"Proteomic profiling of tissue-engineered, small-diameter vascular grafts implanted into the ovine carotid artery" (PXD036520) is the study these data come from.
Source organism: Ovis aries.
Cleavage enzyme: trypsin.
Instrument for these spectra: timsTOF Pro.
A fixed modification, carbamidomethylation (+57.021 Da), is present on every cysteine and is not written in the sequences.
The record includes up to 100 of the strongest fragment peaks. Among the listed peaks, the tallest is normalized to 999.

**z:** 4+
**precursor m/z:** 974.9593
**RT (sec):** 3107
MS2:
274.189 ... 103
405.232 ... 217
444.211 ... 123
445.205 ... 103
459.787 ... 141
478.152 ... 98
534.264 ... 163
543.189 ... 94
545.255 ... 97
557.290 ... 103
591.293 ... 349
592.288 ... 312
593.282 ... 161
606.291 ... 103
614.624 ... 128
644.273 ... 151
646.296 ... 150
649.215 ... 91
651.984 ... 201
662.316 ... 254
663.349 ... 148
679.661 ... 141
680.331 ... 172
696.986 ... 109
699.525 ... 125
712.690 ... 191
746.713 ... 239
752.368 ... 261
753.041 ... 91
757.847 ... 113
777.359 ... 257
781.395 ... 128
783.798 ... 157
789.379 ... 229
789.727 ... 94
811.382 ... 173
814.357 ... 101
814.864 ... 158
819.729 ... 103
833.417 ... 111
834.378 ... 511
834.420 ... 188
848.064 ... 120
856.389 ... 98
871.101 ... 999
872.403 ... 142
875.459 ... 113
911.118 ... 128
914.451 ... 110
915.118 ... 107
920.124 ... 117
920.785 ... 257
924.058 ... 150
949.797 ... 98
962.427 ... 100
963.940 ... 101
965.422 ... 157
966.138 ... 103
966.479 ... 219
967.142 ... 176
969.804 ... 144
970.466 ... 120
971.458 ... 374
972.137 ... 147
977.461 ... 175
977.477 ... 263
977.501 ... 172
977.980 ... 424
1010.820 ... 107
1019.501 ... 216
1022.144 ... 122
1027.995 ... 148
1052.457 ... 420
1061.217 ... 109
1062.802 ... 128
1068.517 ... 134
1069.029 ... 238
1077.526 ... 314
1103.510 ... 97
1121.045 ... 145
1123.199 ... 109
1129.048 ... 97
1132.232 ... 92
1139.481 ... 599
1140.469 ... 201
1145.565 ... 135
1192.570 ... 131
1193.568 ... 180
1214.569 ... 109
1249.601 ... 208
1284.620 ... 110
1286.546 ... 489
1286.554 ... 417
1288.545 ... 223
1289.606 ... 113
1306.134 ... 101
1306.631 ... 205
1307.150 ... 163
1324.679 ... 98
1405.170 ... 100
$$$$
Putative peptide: AHATGGGPAGRYDQATDTILTVTENIFSSMGDAGEMVR
ID confidence: 0.99
Formula: C163H258N48O59S2; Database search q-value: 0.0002; Measured neutral mass: 3895.808 Da; Residues the ladder does not order: A1-G10, R11-D13, Q14-T16, D17-L20, G31-D32, V37-R38
Peak labels: 274.19 [y2] | 405.23 [y3] | 444.21 [int(VTEN)] | 534.26 [y4] | 591.29 [y5] | 606.29 [b13(2+)] | 651.98 [b20(3+)] | 662.32 [y6] | 752.37 [b23(3+)] | 777.36 [b10] | 833.42 [b25(3+)] | 834.38 [y8] | 871.10 [b26(3+)] | 872.40 [y16(2+)] | 920.12 [b27(3+)] | 963.94 [y18-17(2+)] | 965.42 [y9] | 970.47 [precursor-18(4+)] | 977.48 [b20(2+)] | 977.98 [b20(2+) isotope] | 1019.50 [b21-17(2+)] | 1028.00 [b21(2+)] | 1052.46 [y10] | 1068.52 [b22-18(2+)] | 1069.03 [b22-17(2+)] | 1077.53 [b22(2+)] | 1139.48 [y11] | 1192.57 [b24(2+)] | 1193.57 [y22(2+)] | 1249.60 [b25(2+)] | 1286.55 [y12] | 1306.13 [b26(2+)] | 1306.63 [b26(2+) isotope]